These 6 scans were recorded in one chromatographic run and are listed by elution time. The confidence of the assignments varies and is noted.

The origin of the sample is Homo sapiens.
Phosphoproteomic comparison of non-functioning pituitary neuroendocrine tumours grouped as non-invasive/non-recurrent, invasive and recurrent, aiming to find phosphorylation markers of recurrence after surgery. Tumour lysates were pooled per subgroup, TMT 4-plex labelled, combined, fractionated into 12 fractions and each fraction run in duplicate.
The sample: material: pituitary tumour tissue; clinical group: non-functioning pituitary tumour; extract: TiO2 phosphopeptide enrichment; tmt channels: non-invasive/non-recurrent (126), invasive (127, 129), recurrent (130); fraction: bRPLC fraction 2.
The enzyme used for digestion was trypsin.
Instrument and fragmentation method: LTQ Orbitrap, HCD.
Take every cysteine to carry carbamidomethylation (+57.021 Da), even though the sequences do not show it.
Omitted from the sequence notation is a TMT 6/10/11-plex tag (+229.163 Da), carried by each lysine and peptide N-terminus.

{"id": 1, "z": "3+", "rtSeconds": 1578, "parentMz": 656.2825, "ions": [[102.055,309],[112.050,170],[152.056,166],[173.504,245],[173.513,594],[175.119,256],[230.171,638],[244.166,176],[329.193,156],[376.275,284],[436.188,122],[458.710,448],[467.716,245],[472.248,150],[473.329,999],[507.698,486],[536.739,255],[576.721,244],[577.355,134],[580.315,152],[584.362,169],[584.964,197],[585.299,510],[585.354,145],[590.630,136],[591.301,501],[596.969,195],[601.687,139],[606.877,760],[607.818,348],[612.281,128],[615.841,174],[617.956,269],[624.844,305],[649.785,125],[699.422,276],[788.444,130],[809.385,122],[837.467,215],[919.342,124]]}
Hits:
1. GRS[Phospho]ECDSS[Phospho]PEPK [possible]
2. GRS[Phospho]ECDS[Phospho]SPEPK [unlikely]
3. GRSECDS[Phospho]S[Phospho]PEPK [unlikely]
What each peak is, taking the likeliest candidate: immonium E at 102.06, cleaved tag at 230.17, y1 at 376.28, b6-H3PO4^2 at 458.71, y2 at 473.33, b6^2 at 507.70, y3-H2O at 584.36, y3-NH3 at 585.35, y4 at 699.42

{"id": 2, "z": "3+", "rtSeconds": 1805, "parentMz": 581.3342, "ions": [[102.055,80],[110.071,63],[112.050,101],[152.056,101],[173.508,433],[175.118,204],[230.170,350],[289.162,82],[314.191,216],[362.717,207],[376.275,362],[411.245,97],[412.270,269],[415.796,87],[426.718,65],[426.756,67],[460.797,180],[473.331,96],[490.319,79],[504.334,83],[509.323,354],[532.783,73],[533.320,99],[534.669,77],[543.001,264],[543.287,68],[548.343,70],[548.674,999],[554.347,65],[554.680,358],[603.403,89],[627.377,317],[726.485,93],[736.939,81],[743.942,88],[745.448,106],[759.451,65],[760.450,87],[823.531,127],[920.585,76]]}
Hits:
1. RTAS[Phospho]PPPPPKR [probable]
2. RT[Phospho]ASPPPPPKR [unlikely]
Stretches of unproven order: R1-S4, P8-K10
What each peak is, taking the likeliest candidate: y1 at 175.12, cleaved tag at 230.17, b4-H3PO4^2 at 314.19, b5-H3PO4^2 at 362.72, b6-H3PO4^2 at 411.25, y5^2 at 412.27, y6^2 at 460.80, y7^2 at 509.32, p-H3PO4^3 at 548.67, b4-H3PO4 at 627.38, y4 at 726.49, y5 at 823.53, y6 at 920.59

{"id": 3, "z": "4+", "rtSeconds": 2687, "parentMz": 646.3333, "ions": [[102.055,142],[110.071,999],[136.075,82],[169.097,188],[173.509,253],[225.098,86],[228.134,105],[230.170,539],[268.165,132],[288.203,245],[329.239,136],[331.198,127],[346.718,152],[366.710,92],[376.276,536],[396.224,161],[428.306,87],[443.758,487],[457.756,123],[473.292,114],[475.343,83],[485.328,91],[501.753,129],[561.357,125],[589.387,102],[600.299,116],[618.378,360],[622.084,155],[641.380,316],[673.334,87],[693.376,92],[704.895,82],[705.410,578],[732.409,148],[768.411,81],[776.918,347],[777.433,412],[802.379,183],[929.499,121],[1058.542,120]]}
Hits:
1. VVGSS[Phospho]PGHPAVQVESHSGGQK [likely]
2. VVGS[Phospho]SPGHPAVQVESHSGGQK [unlikely]
What each peak is, taking the likeliest candidate: immonium E at 102.06, immonium H at 110.07, int(PA) at 169.10, int(SH) at 225.10, int(VQ) at 228.13, cleaved tag at 230.17, int(PAV) at 268.17, b1 at 329.24, y1 at 376.28, int(PAVQ) at 396.22, b2 at 428.31, b3 at 485.33, y3 at 561.36, y4 at 618.38, b5-H3PO4 at 641.38, y5 at 705.41, y13-NH3^2 at 768.41, y13^2 at 776.92, y7 at 929.50, y8 at 1058.54

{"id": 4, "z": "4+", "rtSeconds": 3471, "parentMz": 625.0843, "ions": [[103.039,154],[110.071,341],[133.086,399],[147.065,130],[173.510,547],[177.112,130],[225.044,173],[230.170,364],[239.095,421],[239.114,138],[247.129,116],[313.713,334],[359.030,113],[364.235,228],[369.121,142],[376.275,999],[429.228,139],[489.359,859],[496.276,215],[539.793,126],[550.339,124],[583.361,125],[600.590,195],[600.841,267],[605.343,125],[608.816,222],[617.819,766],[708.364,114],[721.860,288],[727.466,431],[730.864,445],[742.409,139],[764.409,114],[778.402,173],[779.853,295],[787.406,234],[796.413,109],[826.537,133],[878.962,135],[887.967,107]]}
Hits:
1. SDDSKSSS[Phospho]PELVTHLK [probable]
2. SDDSKSS[Phospho]SPELVTHLK [unlikely]
Stretches of unproven order: S1-K5, S7-S8, P9-E10
What each peak is, taking the likeliest candidate: immonium H at 110.07, cleaved tag at 230.17, int(TH) at 239.11, y3^2 at 313.71, y4^2 at 364.24, y1 at 376.28, y2 at 489.36, b5^2 at 496.28, b6^2 at 539.79, y8^2 at 583.36, p-H3PO4^4 at 600.59, p-H3PO4^4 isotope at 600.84, b8-H3PO4^2 at 617.82, y4 at 727.47, b10-H3PO4^2 at 730.86, b10^2 at 779.85, b11-H3PO4^2 at 787.41, y5 at 826.54

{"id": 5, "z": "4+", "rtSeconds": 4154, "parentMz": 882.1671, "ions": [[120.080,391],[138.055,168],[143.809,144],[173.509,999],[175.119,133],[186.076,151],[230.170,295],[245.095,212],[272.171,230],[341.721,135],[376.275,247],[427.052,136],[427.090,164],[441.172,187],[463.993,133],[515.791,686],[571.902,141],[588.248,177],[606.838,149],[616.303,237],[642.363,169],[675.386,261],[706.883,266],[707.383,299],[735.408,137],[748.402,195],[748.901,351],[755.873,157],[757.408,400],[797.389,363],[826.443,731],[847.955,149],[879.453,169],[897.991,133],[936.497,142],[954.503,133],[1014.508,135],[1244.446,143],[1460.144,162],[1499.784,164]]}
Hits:
1. ACKPDLS[Phospho]AETPM[Oxidation]FPGNGDEQPLTENPR [probable]
Stretches of unproven order: A1-D5, L6-E9, T10-E19, P21-L22, T23-N25
What each peak is: immonium F at 120.08, y1 at 175.12, cleaved tag at 230.17, int(PM[Oxidation]) at 245.10, y2 at 272.17, int(PGNGD) at 441.17, b5^2 at 515.79, b7-H3PO4^2 at 606.84, y5 at 616.30, b8-H3PO4^2 at 642.36, b9-H3PO4^2 at 706.88, b9-H3PO4^2 isotope at 707.38, b9^2 at 755.87, b10-H3PO4^2 at 757.41, b10-H2O^2 at 797.39, y7 at 826.44, b12-H3PO4^2 at 879.45, y8-H2O at 936.50, y8 at 954.50

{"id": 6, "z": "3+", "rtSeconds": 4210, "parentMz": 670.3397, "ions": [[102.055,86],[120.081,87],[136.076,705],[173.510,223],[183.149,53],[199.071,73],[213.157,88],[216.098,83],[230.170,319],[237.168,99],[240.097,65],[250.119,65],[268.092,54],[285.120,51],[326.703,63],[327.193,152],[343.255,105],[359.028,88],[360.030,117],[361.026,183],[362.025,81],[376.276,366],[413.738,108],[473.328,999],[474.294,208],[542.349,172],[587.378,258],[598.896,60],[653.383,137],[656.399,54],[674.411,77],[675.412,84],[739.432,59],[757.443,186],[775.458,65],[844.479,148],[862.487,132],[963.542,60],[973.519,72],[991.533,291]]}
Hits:
1. LMLSTSEYSQS[Phospho]PK [probable]
Stretches of unproven order: Y8-S11
What each peak is: immonium E at 102.06, immonium Y at 136.08, int(SQ) at 216.10, cleaved tag at 230.17, y2^2 at 237.17, b1 at 343.26, y1 at 376.28, y2 at 473.33, b2 at 474.29, y3-H3PO4 at 542.35, b3 at 587.38, b4-H2O at 656.40, b4 at 674.41, b5-H2O at 757.44, b5 at 775.46, b6-H2O at 844.48, b6 at 862.49, a7 at 963.54, b7-H2O at 973.52, b7 at 991.53